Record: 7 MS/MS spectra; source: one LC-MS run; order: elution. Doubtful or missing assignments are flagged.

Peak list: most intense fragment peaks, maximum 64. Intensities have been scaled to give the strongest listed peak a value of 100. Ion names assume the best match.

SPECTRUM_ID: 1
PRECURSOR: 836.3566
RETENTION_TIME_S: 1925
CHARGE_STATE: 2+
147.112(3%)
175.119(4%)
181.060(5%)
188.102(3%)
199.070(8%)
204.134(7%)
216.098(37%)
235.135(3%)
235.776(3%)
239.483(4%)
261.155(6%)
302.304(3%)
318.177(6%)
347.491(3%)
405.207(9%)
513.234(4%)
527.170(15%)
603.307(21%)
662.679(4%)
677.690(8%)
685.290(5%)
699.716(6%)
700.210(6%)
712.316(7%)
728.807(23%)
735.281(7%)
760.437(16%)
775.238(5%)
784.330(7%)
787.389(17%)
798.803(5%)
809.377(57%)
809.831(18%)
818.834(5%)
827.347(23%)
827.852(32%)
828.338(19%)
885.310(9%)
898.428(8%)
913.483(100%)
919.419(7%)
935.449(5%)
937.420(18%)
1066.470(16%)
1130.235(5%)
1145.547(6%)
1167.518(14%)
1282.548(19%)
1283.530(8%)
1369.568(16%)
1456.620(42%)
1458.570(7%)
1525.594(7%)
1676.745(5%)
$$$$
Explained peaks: nothing assigned
Top hit: unassigned

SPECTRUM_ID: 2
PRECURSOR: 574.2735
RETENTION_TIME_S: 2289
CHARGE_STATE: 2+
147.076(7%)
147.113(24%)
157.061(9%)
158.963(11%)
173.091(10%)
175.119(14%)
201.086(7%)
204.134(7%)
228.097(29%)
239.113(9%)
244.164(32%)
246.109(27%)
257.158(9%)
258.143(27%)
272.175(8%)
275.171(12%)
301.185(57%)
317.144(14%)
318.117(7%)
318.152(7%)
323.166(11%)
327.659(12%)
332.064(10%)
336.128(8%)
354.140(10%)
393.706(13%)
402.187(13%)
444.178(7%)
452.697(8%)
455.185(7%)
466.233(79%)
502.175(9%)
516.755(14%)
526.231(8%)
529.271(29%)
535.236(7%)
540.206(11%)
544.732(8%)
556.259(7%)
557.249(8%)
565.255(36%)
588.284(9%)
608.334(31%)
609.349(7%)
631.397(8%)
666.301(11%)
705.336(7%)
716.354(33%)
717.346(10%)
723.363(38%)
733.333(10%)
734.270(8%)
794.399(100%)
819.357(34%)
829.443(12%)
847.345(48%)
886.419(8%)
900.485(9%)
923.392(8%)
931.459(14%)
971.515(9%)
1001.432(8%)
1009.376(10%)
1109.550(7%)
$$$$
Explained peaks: nothing assigned
Top hit: not identified

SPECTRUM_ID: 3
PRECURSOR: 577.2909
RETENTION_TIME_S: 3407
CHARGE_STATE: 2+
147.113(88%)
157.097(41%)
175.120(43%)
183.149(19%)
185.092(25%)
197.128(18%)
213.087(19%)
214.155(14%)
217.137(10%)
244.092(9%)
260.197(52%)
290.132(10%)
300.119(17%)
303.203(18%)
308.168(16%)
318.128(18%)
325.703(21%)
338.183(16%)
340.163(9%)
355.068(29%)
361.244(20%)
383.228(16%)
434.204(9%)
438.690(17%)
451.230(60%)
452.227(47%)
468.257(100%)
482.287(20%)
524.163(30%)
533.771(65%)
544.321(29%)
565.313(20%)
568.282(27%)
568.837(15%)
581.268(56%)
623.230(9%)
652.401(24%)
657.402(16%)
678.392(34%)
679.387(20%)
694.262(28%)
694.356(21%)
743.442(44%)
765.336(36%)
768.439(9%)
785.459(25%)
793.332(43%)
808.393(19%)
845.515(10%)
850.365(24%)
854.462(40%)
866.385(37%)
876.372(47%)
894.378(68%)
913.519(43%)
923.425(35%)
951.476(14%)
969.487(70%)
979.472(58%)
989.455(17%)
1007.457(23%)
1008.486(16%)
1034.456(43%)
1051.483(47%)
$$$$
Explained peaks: 147.11: y1 +K | 260.20: y2 +L | 361.24: y3 +T | 854.46: y8 | 969.49: y9 +D | 533.77: y10^2+ +P | 185.09: b2 +SP | 300.12: b3 +D | 524.16: b5 +SD[+21.9819] | 623.23: b6 +V | 694.26: b7 +A | 793.33: b8 +V | 894.38: b9 +T | 1007.46: b10 +L | 951.48: y9-H2O | 876.37: b9-H2O | 989.46: b10-H2O | 157.10: a2 | 765.34: a8 | 866.39: a9 | 979.47: a10 | 568.28: precursor-H2O^2+
Top hit: SPDSDVAVTLK + a sodium ion in place of a proton (+21.982 Da) (site open)
Conf.: fairly high
Also possible: none in contention

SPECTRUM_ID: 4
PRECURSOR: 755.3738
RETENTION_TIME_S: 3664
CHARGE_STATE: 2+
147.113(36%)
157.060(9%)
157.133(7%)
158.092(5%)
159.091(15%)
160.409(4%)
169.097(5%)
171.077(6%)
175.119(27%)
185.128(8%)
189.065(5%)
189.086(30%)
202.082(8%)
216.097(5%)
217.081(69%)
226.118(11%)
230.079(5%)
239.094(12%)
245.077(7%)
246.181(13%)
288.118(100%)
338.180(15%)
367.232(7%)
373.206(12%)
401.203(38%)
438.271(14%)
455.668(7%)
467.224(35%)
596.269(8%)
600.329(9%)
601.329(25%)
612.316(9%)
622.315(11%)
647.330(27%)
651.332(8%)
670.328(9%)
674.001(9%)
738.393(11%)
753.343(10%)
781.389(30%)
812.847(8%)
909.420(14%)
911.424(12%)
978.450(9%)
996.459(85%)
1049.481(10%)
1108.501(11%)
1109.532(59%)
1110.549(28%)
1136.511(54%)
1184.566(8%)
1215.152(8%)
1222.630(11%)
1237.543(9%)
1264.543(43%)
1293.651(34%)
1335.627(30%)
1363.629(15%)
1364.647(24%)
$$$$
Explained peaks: 147.11: y1 +K | 246.18: y2 +V | 622.32: y5 +PE[+21.9819]Q | 909.42: y8 +ESA | 996.46: y9 +S | 1109.53: y10 +L | 1222.63: y11 +L | 1293.65: y12 +A | 647.33: y12^2+ | 217.08: b2 +SE | 288.12: b3 +A | 401.20: b4 +L | 1136.51: b11 | 1264.54: b12 +Q | 1363.63: b13 +V | 978.45: y9-H2O | 189.09: a2 | 373.21: a4 | 157.13: int(AL-CO) | 169.10: int(AP) | 185.13: int(AL)
Top hit: SEALLSESAPEQVK and a sodium ion in place of a proton (+21.982 Da), position not fixed by the fragments
Conf.: fairly high
Also possible: none in contention
Protein match: Senataxin (Setx, A0A8I5ZYQ6)
Residues: 690-703
Organism: Rattus norvegicus

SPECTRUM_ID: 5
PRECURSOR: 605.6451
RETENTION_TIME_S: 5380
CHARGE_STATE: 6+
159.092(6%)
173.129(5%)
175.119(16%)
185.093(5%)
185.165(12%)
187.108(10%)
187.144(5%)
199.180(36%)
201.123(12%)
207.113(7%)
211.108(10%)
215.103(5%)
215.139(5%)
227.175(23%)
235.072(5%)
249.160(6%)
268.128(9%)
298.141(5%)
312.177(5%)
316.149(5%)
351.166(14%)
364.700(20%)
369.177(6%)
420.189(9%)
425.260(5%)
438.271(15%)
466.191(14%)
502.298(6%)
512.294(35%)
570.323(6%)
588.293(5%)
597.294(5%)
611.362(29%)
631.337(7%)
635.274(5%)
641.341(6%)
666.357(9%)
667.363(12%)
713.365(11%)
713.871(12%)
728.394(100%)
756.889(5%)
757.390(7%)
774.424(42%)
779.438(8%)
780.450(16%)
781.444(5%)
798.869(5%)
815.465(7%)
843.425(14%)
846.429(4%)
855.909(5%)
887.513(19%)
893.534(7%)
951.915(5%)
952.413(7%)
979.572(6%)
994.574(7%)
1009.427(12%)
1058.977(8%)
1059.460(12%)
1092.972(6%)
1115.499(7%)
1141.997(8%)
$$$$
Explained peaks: 175.12: y1 +R | 312.18: y2 +H | 425.26: y3 +L | 512.29: y4 +S | 611.36: y5 +V | 774.42: y6 +Y | 887.51: y7 +L | 227.18: b2 +IL | 843.43: b15^2+ | 757.39: y6-NH3 | 199.18: a2 | 159.09: imm. W
Top hit: ILIVDWDVHHGNGTQHIFEEDPSVLYVSLHR with an M+3 precursor
Conf.: fairly high
Also possible: none in contention
Matched intensity: 32%
Protein match: Protein deacetylase HDAC6 (Hdac6, A0A8I6GM68)
Residues: 673-703
Organism: Rattus norvegicus

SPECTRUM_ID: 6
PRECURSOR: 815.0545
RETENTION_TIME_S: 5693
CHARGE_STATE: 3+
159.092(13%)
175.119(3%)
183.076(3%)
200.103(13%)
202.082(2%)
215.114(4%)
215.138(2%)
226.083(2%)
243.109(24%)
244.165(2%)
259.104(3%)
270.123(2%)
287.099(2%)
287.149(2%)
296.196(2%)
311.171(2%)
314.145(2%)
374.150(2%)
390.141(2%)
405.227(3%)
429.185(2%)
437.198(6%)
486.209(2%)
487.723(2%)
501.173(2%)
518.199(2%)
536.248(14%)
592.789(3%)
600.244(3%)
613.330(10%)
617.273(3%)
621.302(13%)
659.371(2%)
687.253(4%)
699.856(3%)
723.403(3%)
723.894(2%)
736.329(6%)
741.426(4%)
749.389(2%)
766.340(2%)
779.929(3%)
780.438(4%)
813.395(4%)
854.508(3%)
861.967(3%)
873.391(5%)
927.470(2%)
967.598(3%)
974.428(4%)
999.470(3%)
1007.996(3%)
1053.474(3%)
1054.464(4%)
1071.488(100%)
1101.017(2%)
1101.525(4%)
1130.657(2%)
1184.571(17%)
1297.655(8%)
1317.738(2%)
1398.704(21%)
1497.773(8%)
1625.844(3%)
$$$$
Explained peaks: 175.12: y1 +R | 405.23: y3 +VM | 621.30: y5 +SE | 736.33: y6 +D | 873.39: y7 +H | 437.20: y7^2+ | 974.43: y8 +T | 487.72: y8^2+ | 1071.49: y9 +P | 536.25: y9^2+ | 1184.57: y10 +I | 592.79: y10^2+ | 1297.66: y11 +L | 1398.70: y12 +T | 699.86: y12^2+ | 1497.77: y13 +V | 749.39: y13^2+ | 1625.84: y14 +Q | 1008.00: y18^2+ | 1101.02: y19^2+ +W | 243.11: b2 +[+43.0058]-AQ | 429.19: b3 +W | 486.21: b4 +G | 1053.47: y9-H2O | 1054.46: y9-NH3 | 999.47: y18-NH3^2+ | 226.08: b2-NH3 | 215.11: a2 | 202.08: int(SN) | 215.14: int(TL) | 259.10: int(GSN) | 374.15: int(NMQ) | 390.14: int(GSNM) | 159.09: imm. W | 1101.53: y19^2+ isotope
Top hit: [+43.0058]-AQWGSNMQVTLIPTHDSEVMR
Conf.: fairly high
Also possible: none in contention
Matched intensity: 77%
Protein match: Microtubule-associated protein 1B (Map1b, P15205)
Residues: 2403-2423
Organism: Rattus norvegicus

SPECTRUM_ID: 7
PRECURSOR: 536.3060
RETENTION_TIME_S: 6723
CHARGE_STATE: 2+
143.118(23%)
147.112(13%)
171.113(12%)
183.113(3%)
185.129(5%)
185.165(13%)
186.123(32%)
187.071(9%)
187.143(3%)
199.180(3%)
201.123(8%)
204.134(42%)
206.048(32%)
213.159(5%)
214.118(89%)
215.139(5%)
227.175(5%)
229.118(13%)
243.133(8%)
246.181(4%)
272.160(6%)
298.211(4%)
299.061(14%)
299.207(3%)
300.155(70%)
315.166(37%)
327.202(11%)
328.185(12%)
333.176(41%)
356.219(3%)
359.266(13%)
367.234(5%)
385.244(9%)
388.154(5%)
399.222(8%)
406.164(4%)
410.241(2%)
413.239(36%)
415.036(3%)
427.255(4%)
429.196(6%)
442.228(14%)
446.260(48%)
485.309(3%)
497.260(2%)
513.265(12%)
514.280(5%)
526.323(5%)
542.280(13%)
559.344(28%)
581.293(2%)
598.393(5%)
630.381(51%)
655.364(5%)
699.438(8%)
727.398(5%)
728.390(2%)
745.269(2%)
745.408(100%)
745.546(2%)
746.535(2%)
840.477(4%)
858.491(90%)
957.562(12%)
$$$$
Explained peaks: 147.11: y1 +K | 204.13: y2 +G | 333.18: y3 +E | 446.26: y4 +L | 559.34: y5 +L | 630.38: y6 +A | 745.41: y7 +D | 858.49: y8 +L | 957.56: y9 +V | 214.12: b2 +[+43.0058]-AV | 327.20: b3 +L | 442.23: b4 +D | 513.27: b5 +A | 315.17: y3-H2O | 727.40: y7-H2O | 840.48: y8-H2O | 186.12: a2 | 299.21: a3 | 185.13: int(AL) | 185.17: int(VL-CO) | 187.07: int(DA) | 199.18: int(LL-CO) | 201.12: int(LD-CO) | 213.16: int(VL) | 215.14: int(LE-CO) | 227.18: int(LL) | 229.12: int(LD) | 243.13: int(LE) | 298.21: int(ALL) | 300.16: int(LDA) | 328.19: int(VLD) | 356.22: int(LLE) | 399.22: int(VLDA) | 413.24: int(LDAL) | 427.26: int(ALLE)
Top hit: [+43.0058]-AVLDALLEGK
Conf.: fairly high
Also possible: none in contention
Matched intensity: 81%

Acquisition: Origin (species): Rattus norvegicus. Sample conditions: material: beta cell line (insulinoma cells); extract: anti-FLAG co-immunoprecipitate, on-bead tryptic digest. Enzyme used for proteolysis: trypsin. Acquisition: HCD on Q Exactive.